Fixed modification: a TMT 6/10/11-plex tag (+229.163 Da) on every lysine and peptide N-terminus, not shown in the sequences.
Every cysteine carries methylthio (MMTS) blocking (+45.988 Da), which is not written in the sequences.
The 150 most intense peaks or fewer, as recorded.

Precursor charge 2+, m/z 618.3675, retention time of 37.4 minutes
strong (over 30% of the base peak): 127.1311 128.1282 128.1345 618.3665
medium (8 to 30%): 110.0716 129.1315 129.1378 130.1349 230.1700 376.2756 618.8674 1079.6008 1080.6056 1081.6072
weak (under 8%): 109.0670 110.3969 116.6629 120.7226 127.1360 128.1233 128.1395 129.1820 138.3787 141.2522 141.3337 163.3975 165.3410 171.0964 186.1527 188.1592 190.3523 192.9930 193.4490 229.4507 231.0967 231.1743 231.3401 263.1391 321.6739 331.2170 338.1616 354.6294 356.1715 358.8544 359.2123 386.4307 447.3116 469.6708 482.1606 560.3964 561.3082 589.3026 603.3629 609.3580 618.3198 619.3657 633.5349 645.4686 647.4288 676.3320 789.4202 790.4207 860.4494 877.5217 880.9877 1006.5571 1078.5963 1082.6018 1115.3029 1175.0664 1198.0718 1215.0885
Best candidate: ETESLAK
Chance of being right: 0.95
Alternatives: none in contention
Modifications: only the fixed ones
Theoretical neutral mass: 1234.7175 Da
Precursor mass error: +2.4 ppm
Matched intensity: 80%
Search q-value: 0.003
From protein: RNA helicase (RIGI, G1TR23)
Residues the ladder does not order: T2-E3
Labelled peaks: 376.2756 [y1], 447.3116 [y2], 560.3964 [y3], 647.4288 [y4], 877.5217 [y6], 359.2123 [b1], 589.3026 [b3], 676.3320 [b4], 789.4202 [b5], 860.4494 [b6], 331.2170 [a1], 561.3082 [a3], 609.3580 [parent-18(2+)], 618.3665 [parent(2+)], 230.1700 [intact tag], 127.1311 [reporter ion], 127.1360 [reporter ion], 128.1233 [reporter ion], 128.1282 [reporter ion], 128.1345 [reporter ion], 128.1395 [reporter ion], 129.1315 [reporter ion], 129.1378 [reporter ion], 130.1349 [reporter ion], 231.1743 [intact tag isotope], 618.8674 [parent(2+) isotope], 619.3657 [parent(2+) 2nd isotope], 790.4207 [b5 isotope]

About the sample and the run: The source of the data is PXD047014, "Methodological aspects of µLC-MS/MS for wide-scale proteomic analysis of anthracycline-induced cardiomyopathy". In terms of species, the sample is from Oryctolagus cuniculus. Sample conditions: strain: New Zealand White; material: left ventricular myocardium; tmt channels: daunorubicin-treated and saline control, 3 animals each. enzyme=trypsin. Fragmentation was carried out by HCD, with Q Exactive as the instrument.